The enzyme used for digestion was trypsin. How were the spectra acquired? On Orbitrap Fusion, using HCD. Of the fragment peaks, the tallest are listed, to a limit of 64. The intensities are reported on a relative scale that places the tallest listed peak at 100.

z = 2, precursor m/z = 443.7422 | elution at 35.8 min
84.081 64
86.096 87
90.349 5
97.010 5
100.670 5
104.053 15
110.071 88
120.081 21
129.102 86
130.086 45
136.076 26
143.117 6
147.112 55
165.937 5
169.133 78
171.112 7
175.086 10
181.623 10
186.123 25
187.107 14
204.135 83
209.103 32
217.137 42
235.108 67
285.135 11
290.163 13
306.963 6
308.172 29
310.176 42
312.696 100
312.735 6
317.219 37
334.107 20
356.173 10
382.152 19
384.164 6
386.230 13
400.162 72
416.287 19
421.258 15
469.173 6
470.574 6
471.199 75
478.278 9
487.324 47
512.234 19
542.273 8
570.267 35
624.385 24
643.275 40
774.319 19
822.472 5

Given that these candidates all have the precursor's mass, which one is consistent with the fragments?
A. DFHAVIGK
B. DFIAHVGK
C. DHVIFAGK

Best fit: A

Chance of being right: 99%
Annotation: imm K-NH3 84.081 | imm L/I 86.096 | imm H 110.071 | imm F 120.081 | y(1)-H2O 129.102 | y(1)-NH3 130.086 | internal AV-CO 143.117 | y(1) 147.112 | internal AV 171.112 | y(2)-H2O 186.123 | y(2)-NH3 187.107 | y(2) 204.135 | internal HA 209.103 | a(2) 235.108 | internal FH 285.135 | internal HAV 308.172 | y(6)^2 312.696 | y(3) 317.219 | internal FHA 356.173 | b(3)-H2O 382.152 | y(7)^2 386.230 | b(3) 400.162 | y(4) 416.287 | internal HAVI 421.258 | b(4) 471.199 | y(5) 487.324 | a(5) 542.273 | b(5) 570.267 | y(6) 624.385